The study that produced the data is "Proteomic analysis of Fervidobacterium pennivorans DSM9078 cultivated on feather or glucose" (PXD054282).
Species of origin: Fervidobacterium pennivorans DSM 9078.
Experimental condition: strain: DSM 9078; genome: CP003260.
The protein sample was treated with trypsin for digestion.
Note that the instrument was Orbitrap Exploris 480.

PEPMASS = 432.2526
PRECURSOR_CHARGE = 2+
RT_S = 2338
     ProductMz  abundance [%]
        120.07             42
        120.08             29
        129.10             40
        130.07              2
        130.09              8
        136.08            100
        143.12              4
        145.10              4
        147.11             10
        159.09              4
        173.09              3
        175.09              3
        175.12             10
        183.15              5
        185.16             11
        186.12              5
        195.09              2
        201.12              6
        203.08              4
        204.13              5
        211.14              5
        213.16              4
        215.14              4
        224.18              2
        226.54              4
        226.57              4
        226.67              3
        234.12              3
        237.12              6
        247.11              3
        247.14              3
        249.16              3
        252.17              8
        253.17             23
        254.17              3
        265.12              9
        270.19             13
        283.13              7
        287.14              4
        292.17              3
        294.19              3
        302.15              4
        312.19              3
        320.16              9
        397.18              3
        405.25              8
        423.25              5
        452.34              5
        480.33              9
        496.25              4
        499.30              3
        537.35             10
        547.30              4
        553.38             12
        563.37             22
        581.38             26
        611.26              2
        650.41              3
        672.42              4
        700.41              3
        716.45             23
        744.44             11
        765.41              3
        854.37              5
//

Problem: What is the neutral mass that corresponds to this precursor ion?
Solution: 862.491 Da, the result of (m/z minus 1.00728) times 2.

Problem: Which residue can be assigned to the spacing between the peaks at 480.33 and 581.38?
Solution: The peaks are 101.05 apart, matching threonine (T) with residue mass 101.05.

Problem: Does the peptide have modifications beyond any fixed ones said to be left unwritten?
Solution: None to report.

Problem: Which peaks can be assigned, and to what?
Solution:
mz,ion
120.07,y1
136.08,Y immonium
183.15,int PL-CO
211.14,int PL
215.14,int LT
253.17,b2-NH3
265.12,y2-H2O
270.19,b2
283.13,y2
312.19,int PLT
423.25,parent-H2O(2+)
452.34,a4
480.33,b4
553.38,a5
563.37,b5-H2O
581.38,b5
716.45,a6
744.44,b6

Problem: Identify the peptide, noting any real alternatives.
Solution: LRPLTYT
Confidence in the match: strong, 90%
Close rivals: none in contention